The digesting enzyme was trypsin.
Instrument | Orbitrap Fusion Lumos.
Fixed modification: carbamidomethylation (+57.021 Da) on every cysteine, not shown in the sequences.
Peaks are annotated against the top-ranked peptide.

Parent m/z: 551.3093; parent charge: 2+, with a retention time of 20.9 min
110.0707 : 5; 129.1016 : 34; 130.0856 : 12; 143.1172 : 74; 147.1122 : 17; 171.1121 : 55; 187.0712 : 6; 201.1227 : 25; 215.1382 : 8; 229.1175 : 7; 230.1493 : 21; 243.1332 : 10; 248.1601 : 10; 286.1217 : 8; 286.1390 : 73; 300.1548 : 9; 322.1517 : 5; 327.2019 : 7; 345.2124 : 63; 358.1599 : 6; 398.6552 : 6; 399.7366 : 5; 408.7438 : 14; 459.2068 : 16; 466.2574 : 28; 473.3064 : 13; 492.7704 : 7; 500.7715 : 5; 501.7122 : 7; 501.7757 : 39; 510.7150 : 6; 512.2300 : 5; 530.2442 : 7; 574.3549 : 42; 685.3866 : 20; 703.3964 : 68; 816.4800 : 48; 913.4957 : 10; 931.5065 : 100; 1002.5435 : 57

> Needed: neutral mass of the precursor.
1100.604 Da, where the mass equals 2 times (m/z − 1.00728).

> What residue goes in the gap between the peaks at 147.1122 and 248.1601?
With a residue mass of 101.0477, threonine (T) matches the gap of 101.0479.

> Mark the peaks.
{"y(8)": 931.5065, "a(2)": 143.1172, "b(3)": 286.1390, "y(6)": 703.3964, "y(3)": 345.2124, "y(9)": 1002.5435, "b(2)": 171.1121, "y(7)": 816.4800, "y(5)": 574.3549, "y(9)++": 501.7757, "y(1)-H2O": 129.1016, "y(8)++": 466.2574, "int. DL-CO": 201.1227, "y(2)-H2O": 230.1493, "y(6)-H2O": 685.3866, "y(1)": 147.1122, "int. DLET": 459.2068, "y(7)++": 408.7438, "y(4)": 473.3064, "y(1)-NH3": 130.0856, "y(2)": 248.1601, "y(8)-H2O": 913.4957, "int. LE": 243.1332, "int. ADL": 300.1548, "int. LE-CO": 215.1382, "y(3)-H2O": 327.2019, "int. DL": 229.1175, "y(9)-H2O++": 492.7704, "int. DLE": 358.1599, "int. AD": 187.0712, "y(7)-H2O++": 399.7366}

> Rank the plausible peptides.
VADLETKPTK, probability 99%

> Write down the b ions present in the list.
b2 and b3.

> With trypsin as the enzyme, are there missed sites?
Missed sites: 0.